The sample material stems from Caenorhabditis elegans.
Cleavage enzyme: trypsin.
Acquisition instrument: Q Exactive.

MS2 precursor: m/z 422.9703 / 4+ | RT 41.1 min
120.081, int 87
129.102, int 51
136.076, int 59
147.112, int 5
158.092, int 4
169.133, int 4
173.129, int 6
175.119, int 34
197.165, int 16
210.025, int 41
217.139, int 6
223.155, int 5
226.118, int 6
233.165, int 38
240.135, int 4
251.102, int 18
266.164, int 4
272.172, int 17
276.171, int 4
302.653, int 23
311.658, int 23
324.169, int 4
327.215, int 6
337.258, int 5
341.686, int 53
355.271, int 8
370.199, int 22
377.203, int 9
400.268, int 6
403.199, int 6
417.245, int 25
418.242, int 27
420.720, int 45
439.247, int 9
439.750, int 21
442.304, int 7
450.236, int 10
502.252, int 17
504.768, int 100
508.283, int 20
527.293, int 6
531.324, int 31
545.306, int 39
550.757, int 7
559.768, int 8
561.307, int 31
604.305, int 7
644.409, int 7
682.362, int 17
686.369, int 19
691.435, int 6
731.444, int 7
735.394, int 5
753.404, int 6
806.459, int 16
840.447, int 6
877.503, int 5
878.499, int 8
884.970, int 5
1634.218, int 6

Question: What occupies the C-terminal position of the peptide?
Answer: Arginine, symbol R.

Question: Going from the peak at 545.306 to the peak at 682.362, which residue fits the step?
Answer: Peak-to-peak difference 137.056; matches histidine (H), residue mass 137.059.

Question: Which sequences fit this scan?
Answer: KILSEDYSAHQIER
Assignment confidence: near certain, 99%

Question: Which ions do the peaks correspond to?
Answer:
  136.076 immonium Y
  341.686 y5^2+
  420.720 y7^2+
  545.306 y4
  175.119 y1
  417.245 y3
  686.369 b6
  682.362 y5
  502.252 y8^2+
  377.203 y6^2+
  559.768 y9^2+
  355.271 b3
  550.757 y9-H2O^2+
  442.304 b4
  527.293 y4-H2O
  840.447 y7
  753.404 y6
  735.394 y6-H2O
  337.258 b3-H2O
  158.092 y1-NH3
  169.133 b3-H2O^2+